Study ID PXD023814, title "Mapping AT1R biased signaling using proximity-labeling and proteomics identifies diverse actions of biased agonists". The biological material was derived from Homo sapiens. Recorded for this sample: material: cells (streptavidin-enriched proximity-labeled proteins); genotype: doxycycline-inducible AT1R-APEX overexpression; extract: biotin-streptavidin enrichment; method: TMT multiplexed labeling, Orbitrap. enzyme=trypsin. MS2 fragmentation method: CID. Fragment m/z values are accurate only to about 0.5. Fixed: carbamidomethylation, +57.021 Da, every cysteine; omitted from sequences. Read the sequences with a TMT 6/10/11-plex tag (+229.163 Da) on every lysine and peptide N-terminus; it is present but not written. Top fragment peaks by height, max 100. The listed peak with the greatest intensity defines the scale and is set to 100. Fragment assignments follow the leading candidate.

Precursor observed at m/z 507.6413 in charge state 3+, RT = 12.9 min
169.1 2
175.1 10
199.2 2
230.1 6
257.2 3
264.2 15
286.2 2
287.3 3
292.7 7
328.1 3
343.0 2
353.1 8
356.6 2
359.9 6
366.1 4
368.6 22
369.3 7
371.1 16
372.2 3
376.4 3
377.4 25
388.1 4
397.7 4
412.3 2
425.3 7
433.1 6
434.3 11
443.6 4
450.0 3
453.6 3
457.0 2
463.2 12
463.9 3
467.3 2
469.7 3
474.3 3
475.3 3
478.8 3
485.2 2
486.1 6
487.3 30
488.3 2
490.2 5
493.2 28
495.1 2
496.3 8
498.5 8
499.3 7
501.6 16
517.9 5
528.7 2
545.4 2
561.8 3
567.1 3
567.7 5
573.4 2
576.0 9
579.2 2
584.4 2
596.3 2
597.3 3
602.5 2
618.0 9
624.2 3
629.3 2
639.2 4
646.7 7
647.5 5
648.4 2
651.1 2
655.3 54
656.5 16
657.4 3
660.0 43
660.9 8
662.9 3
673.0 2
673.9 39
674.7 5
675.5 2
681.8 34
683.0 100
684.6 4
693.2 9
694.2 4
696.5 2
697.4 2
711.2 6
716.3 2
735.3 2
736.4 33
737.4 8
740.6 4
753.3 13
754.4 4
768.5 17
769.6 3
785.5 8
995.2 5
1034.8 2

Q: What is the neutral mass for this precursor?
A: The value is 1519.902 Da, the product of (m/z − 1.00728) and 3.

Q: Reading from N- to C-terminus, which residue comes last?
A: Arginine, i.e. R.

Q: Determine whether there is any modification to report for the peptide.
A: No reportable modification.

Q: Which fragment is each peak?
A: 175.1 y1; 264.2 y4^2; 287.3 b1; 353.1 y3-18; 368.6 y6-17^2 or y6-18^2; 371.1 y3; 372.2 y3 13C; 377.4 y6^2; 487.3 b3; 488.3 b3 13C; 501.6 p-18^3; 576.0 b9^2; 584.4 b4; 618.0 y11^2; 655.3 b5; 673.9 b11^2; 753.3 y6; 754.4 y6 13C; 768.5 b6; 769.6 b6 13C; 1034.8 y9

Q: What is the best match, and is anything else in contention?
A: GTVPALPERPVR
Confidence in the match: 0.99

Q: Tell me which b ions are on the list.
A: b1, b3, b4, b5, b6, b9 and b11.

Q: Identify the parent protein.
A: Calmodulin-regulated spectrin-associated protein 3 (CAMSAP3, Q9P1Y5), residues 112 to 123.

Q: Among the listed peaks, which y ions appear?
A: y1, y3, y4, y6, y9 and y11.

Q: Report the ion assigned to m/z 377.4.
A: The m/z 377.4 peak is y6^2, meaning the last 6 residues (PERPVR), charge 2+.